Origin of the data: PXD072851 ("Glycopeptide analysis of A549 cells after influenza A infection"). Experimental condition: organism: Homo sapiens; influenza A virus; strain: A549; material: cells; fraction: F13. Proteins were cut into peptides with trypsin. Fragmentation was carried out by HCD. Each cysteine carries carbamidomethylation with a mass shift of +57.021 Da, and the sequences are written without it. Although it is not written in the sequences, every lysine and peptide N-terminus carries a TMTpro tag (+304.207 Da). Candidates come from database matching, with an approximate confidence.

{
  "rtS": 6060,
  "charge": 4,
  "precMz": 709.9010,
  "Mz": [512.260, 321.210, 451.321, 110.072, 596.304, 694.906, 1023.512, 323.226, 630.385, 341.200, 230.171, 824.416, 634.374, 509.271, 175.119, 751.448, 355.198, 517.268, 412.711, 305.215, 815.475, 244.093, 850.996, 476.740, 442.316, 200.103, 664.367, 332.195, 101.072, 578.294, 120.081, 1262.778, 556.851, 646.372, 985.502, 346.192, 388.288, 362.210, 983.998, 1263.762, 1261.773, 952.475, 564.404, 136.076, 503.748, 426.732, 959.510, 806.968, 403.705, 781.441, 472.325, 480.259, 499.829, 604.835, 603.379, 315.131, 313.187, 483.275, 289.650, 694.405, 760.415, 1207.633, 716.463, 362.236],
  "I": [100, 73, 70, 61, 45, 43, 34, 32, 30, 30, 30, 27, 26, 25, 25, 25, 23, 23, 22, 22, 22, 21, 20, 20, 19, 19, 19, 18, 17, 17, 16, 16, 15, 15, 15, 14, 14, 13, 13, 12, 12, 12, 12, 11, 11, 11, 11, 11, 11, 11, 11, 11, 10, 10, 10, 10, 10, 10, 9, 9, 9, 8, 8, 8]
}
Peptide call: GM[Oxidation]SIDQALAQLEFNDKK
Conf.: 99%
Molecular formula: C106[13C]21H209N25[15N]6O38S; Protein match: Large ribosomal subunit protein uL22m (MRPL22, Q9NWU5); Stretches of unproven order: I4-D5
Identified fragments: 451.321 (y1) | 442.316 (y2^2) | 499.829 (y3^2) | 556.851 (y4^2) | 630.385 (y5^2) | 694.906 (y6^2) | 751.448 (y7^2) | 815.475 (y8^2) | 850.996 (y9^2) | 362.236 (b1) | 509.271 (b2) | 596.304 (b3) | 824.416 (b5) | 952.475 (b6) | 1023.512 (b7) | 1207.633 (b9) | 806.968 (y8-NH3^2) | 578.294 (b3-H2O) | 760.415 (b5-CH4SO) | 959.510 (b7-CH4SO) | 313.187 (internal-QAL) | 315.131 (internal-DQA) | 101.072 (imm Q) | 120.081 (imm F) | 305.215 (tag ion)